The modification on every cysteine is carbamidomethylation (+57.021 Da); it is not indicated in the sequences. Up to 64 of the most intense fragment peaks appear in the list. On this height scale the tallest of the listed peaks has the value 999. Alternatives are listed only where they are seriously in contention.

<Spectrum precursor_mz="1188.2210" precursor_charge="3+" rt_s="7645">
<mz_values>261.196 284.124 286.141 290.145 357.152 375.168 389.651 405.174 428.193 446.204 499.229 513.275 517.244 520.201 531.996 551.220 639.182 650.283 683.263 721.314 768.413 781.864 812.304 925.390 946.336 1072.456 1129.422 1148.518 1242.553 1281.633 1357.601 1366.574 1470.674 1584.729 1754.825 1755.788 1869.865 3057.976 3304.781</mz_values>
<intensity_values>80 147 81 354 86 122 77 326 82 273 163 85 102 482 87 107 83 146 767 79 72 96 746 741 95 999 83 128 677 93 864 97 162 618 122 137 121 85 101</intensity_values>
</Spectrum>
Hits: {"STWAASGGYDAVAETILDGLNLDGLFLEYDDDR": "almost certain, 99%"}
Mods: none | Calculated mass: 3561.6424 Da | Error: -0.3 ppm | Explained intensity: 83% | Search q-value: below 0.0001 | Order taken from the database: S1-W3, S6-E14, T15-L17, G19-L20, G24-L25, D32-R33
Peak identities: 290.145 [y2] | 405.174 [y3] | 520.201 [y4] | 683.263 [y5] | 812.304 [y6] | 925.390 [y7] | 1072.456 [y8] | 1242.553 [y10] | 1357.601 [y11] | 1470.674 [y12] | 1584.729 [y13] | 1754.825 [y15] | 1869.865 [y16] | 375.168 [b3] | 446.204 [b4] | 517.244 [b5] | 1366.574 [b14] | 357.152 [b3-H2O] | 428.193 [b4-H2O] | 499.229 [b5-H2O] | 1148.518 [b12-H2O] | 286.141 [int DAV]

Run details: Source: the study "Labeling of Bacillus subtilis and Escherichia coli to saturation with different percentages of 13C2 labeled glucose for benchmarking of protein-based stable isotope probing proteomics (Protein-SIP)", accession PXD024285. Organisms in this study: Escherichia coli and Bacillus subtilis subsp. subtilis 6051-HGW. Sample conditions: strain: ATCC 6051; material: cells; medium: Bacillus minimal medium with glucose; treatment: glucose-2-13C labeling; dose: 0% 13C2 glucose (natural abundance). Proteins were proteolysed with trypsin. Fragmentation: HCD; instrument: Q Exactive Plus.